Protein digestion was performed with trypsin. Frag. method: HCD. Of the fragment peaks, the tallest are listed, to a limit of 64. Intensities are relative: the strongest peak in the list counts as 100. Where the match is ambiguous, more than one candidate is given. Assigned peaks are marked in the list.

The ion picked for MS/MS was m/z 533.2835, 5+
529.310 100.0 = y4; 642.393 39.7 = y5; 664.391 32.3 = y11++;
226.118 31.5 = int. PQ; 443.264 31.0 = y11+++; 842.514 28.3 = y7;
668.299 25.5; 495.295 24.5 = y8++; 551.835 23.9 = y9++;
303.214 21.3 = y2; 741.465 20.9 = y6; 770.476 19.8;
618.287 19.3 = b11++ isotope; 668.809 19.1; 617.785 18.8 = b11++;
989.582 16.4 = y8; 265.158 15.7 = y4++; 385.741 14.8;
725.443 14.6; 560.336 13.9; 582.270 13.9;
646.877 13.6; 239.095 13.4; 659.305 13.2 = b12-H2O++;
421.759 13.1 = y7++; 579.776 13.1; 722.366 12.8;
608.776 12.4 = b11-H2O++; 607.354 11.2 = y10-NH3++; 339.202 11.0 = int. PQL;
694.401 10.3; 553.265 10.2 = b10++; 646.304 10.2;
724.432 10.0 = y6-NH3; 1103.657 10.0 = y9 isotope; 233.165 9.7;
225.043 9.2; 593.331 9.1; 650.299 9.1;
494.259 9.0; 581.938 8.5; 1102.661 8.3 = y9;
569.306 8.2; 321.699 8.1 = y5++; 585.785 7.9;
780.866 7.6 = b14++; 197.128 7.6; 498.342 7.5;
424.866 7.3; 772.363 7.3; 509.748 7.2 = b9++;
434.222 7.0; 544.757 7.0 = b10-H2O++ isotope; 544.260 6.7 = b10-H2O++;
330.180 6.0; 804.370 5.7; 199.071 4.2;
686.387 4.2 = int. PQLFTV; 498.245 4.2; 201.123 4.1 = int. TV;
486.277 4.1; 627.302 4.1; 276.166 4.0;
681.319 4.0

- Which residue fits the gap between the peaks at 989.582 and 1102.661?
  The residue matching the gap of 113.079 is leucine or isoleucine (L/I), residue mass 113.084.

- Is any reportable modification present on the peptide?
  Modified: yes (oxidation on M7).

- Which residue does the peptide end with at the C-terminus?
  Residue: arginine (R).

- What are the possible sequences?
  KKIEEAM(ox)DGSETPQLFTVLPEKR
Chance of being right: 0.99

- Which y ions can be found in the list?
  y2, y4, y5, y6, y7, y8, y9 and y11.

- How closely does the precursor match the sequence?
  The calculated m/z is 533.2810, so the error is +4.8 ppm.

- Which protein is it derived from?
  Splicing factor 3B subunit 2 (SF3B2, Q13435), residues 769 to 791.